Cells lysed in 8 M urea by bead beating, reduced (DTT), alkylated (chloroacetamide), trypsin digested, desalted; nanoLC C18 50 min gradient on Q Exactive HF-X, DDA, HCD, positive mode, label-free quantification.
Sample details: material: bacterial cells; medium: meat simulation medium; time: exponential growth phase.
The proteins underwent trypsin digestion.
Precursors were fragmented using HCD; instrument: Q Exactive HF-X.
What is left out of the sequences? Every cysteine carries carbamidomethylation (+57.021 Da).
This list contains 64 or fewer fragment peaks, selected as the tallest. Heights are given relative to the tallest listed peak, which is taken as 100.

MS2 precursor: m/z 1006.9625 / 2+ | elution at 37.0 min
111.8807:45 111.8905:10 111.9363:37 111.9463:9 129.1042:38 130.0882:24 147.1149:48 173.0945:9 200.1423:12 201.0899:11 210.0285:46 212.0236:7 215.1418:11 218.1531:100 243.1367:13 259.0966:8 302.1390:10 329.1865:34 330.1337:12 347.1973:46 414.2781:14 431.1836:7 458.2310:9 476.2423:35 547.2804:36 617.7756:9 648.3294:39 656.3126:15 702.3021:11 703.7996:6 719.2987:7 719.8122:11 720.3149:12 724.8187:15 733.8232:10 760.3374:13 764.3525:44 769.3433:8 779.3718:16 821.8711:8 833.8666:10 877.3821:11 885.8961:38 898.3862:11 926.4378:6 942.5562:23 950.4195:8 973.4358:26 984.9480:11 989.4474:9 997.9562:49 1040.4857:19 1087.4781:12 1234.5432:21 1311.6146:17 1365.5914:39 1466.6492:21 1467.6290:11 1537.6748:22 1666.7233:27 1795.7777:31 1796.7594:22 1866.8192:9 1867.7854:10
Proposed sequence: IEQDTDRDNFMTAEEAK
Reliability: 0.99
Modified residues: none
Theoretical neutral mass: 2011.8793 Da
Precursor mass error: +15.5 ppm
Matched intensity: 78%
Backbone bonds with an ion: 14 of 16
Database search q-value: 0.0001
Protein match: ATP-dependent Clp protease proteolytic subunit (clpP, A0A1D2LGV8)
Protein positions: 165-181
Measured neutral mass: 2011.910 Da
Stretches of unproven order: T5-D6, R7-D8
Annotation:
- y1-H2O, 129.1042
- y1-NH3, 130.0882
- y1, 147.1149
- internal TA, 173.0945
- y2-H2O, 200.1423
- internal AE, 201.0899
- a2, 215.1418
- y2, 218.1531
- b2, 243.1367
- internal EE, 259.0966
- internal TAE, 302.1390
- y3-H2O, 329.1865
- internal AEE, 330.1337
- y3, 347.1973
- internal TAEE, 431.1836
- y4-H2O, 458.2310
- y4, 476.2423
- y5, 547.2804
- b10++, 617.7756
- y6, 648.3294
- y11++, 656.3126
- b6, 702.3021
- b12-H2O++, 724.8187
- b12++, 733.8232
- b13-H2O++, 760.3374
- y13++, 764.3525
- b13++, 769.3433
- y7, 779.3718
- y14++, 821.8711
- b14++, 833.8666
- y15-NH3++, 877.3821
- y15++, 885.8961
- b15++, 898.3862
- y8, 926.4378
- y16++, 950.4195
- b8, 973.4358
- p-H2O++, 997.9562
- y9, 1040.4857
- b9, 1087.4781
- b10, 1234.5432
- y11, 1311.6146
- b11, 1365.5914
- b12, 1466.6492
- b13, 1537.6748
- b14, 1666.7233
- b15, 1795.7777
- b16, 1866.8192